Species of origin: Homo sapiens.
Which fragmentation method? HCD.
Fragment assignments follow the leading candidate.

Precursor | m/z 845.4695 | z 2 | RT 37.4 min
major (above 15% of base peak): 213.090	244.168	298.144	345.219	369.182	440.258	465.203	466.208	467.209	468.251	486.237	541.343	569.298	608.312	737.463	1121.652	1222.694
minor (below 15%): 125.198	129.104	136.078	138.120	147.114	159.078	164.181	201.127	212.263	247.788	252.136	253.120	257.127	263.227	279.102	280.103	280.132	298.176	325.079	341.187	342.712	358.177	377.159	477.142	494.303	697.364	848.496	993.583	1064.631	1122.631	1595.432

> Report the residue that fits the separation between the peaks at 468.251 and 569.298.
Between the peaks lies a gap of 101.047, matching threonine (T), for which the residue mass is 101.048.

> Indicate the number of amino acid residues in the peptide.
Its length is 17 residues.

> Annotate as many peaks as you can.
y1-H2O+ at 129.104; y1+ at 147.114; internal-TG at 159.078; internal-VT at 201.127; y2+ at 244.168; internal-QQ at 257.127; b3-H2O+ at 280.132; b3+ at 298.144; a4+ at 341.187; y3+ at 345.219; internal-TGAQ at 358.177; b4+ at 369.182; a5+ at 440.258; b5+ at 468.251; internal-PVPVT at 494.303; y5+ at 541.343; b6+ at 569.298; b7-H2O+ at 608.312; b8+ at 697.364; y7+ at 737.463; y8-NH3+ at 848.496; y9+ at 993.583; y10+ at 1064.631; y11+ at 1121.652; y12+ at 1222.694

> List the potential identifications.
1) [-17.0265]-QSVAVTGAQQPVPVTPK (confidence 0.99)

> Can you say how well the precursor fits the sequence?
Error +8.7 ppm vs. calculated m/z 845.4621.

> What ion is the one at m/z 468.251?
m/z 468.251 is b5+: the first 5 residues (QSVAV), charge 1+.

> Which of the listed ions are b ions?
b3, b4, b5, b6 and b8.